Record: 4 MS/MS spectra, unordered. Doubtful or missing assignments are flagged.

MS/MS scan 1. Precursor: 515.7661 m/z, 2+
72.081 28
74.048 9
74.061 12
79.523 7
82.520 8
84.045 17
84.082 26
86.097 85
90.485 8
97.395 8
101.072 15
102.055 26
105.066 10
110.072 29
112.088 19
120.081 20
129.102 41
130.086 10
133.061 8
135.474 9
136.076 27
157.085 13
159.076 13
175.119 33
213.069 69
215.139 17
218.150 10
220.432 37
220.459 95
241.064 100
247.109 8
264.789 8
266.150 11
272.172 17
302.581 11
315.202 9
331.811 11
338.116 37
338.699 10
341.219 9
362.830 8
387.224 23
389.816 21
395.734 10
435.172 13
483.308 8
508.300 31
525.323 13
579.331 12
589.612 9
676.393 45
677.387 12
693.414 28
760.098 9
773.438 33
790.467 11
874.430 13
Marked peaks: 175.119 [y1 +R], 272.172 [y2 +P], 525.323 [y4 +PR], 693.414 [y6 +PA], 790.467 [y7 +P], 395.734 [y7 2+], 241.064 [b2 +C[+39.9949]P], 338.116 [b3 +P], 435.172 [b4 +P], 508.300 [y4-NH3], 579.331 [y5-NH3], 676.393 [y6-NH3], 338.699 [y6-NH3 2+], 773.438 [y7-NH3], 387.224 [y7-NH3 2+], 213.069 [a2], 266.150 [int(PPA)], 112.088 [R-NH3 immonium]
Best candidate: C[+39.9949]PPPAPRPR (75%) or another sequence or form (25%)

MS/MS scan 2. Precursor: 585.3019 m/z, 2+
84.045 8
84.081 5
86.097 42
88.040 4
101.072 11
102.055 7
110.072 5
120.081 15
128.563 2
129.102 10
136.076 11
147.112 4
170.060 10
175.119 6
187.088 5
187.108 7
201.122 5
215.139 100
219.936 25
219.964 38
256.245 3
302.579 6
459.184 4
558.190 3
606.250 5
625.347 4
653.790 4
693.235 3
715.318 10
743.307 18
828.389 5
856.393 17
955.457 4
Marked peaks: 215.139 [y2 +PV], 459.184 [b4], 606.250 [b5 +F], 743.307 [b6 +H], 856.393 [b7 +L], 955.457 [b8 +V], 88.040 [a1], 715.318 [a6], 84.045 [Q-NH3 immonium], 86.097 [L/I immonium], 101.072 [Q immonium], 110.072 [H immonium], 120.081 [F immonium]
Best candidate: DSQQFHLVPV (98%)
Mass error: +1.3 ppm; Share of listed intensity explained: 60%; Cleavages seen: 5 of 9; Order taken from the database: D1-Q4, P9-V10

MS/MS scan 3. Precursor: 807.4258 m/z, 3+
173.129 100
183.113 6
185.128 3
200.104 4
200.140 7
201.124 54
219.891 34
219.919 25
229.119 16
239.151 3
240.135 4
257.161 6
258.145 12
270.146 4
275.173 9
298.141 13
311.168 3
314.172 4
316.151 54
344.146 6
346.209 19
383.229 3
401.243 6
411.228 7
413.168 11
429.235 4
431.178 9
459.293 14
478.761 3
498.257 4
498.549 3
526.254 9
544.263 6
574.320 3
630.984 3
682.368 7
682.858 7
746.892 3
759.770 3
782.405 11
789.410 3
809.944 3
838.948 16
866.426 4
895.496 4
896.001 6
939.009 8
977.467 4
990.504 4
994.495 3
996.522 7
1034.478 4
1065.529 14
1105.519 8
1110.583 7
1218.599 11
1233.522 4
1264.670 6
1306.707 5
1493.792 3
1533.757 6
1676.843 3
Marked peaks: 782.405 [y13 2+], 838.948 [y14 2+ +I], 895.496 [y15 2+ +I], 939.009 [y16 2+ +S], 996.522 [y17 2+ +D], 1110.583 [y19 2+ +DL], 201.124 [b2 +SL], 316.151 [b3 +D], 429.235 [b4 +L], 544.263 [b5 +D], 183.113 [b2-H2O], 298.141 [b3-H2O], 411.228 [b4-H2O], 526.254 [b5-H2O], 173.129 [a2], 401.243 [a4], 185.128 [int(IA)], 229.119 [int(LD)], 314.172 [int(IAQ[+0.9840])], 344.146 [int(DLD)], 431.178 [int(DLDS)], 896.001 [y15 2+ isotope]
Best candidate: SLDLDSIIDAVRTQYELIAQ[+0.9840]R (45%) or SLDLDSIIDAVRTQ[+0.9840]YELIAQR (35%) or another sequence or form (20%)

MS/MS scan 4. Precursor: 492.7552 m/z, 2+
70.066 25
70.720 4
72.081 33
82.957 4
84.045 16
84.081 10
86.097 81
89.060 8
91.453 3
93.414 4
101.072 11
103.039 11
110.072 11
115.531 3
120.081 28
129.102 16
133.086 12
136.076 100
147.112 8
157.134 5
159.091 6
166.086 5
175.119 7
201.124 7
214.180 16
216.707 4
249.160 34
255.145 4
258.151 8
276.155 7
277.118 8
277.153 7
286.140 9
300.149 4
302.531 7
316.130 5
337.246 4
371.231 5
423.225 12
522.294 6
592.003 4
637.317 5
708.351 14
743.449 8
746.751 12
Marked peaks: 147.112 [y1 +K], 276.155 [y2 +E], 423.225 [y3 +F], 522.294 [y4 +V], 637.317 [y5 +D], 708.351 [y6 +A], 277.153 [b2 +YL], 129.102 [y1-H2O], 249.160 [a2], 277.118 [int(FE)], 286.140 [int(ADV)], 72.081 [V immonium], 84.045 [E-H2O immonium], 84.081 [K-NH3 immonium], 86.097 [L/I immonium], 120.081 [F immonium], 136.076 [Y immonium]
Best candidate: YLADVFEK (95%)
Mass error: -0.6 ppm; Share of listed intensity explained: 65%; Cleavages seen: 6 of 7; Order taken from the database: Y1-L2

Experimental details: The protease here was trypsin. For these measurements the instrument was Q Exactive HF and fragmentation was done by HCD.